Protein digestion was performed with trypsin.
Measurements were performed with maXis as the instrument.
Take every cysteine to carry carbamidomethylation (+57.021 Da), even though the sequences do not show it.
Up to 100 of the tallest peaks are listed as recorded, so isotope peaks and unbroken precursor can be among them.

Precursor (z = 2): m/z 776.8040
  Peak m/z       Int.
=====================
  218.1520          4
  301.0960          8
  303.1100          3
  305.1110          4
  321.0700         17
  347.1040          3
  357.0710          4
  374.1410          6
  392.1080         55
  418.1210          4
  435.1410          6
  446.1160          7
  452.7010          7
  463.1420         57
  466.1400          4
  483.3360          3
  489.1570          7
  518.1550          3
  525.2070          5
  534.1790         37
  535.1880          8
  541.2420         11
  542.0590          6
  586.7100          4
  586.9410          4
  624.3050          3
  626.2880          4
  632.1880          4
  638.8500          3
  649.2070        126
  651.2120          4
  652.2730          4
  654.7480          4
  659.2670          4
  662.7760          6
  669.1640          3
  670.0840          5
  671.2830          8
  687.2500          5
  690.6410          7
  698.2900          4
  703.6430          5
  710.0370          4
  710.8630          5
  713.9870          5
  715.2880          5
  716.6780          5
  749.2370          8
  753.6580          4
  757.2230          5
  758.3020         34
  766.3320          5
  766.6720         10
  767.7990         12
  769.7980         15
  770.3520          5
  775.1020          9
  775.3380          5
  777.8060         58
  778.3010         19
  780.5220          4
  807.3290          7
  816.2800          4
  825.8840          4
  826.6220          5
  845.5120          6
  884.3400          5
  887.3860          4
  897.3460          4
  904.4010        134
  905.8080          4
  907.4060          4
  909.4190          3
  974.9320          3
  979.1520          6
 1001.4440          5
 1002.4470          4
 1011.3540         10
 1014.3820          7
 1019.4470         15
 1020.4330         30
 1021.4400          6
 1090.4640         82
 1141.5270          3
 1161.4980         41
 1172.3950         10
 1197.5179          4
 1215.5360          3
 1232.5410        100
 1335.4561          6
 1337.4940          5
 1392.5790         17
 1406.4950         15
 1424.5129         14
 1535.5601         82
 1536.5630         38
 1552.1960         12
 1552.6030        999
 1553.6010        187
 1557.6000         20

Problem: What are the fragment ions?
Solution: 218.1520 -> y(2)+, 303.1100 -> internal-CAA, 321.0700 -> b(2)+, 392.1080 -> b(3)+, 452.7010 -> y(7)++, 463.1420 -> b(4)+, 534.1790 -> b(5)+, 541.2420 -> y(4)+, 586.7100 -> b(10)++, 649.2070 -> b(6)+, 652.2730 -> y(5)-H2O+, 767.7990 -> prec-H2O++, 887.3860 -> y(7)-NH3+, 904.4010 -> y(7)+, 1090.4640 -> y(9)+, 1161.4980 -> y(10)+, 1172.3950 -> b(10)+, 1232.5410 -> y(11)+, 1335.4561 -> b(11)+, 1392.5790 -> y(12)+, 1406.4950 -> b(12)+, 1552.6030 -> prec+, 1553.6010 -> prec+ 13C

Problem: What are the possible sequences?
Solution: CCAAADPHECYAK 99%

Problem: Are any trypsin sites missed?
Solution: No site was missed.

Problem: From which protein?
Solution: Albumin (ALB, P02768), residues 384 to 396.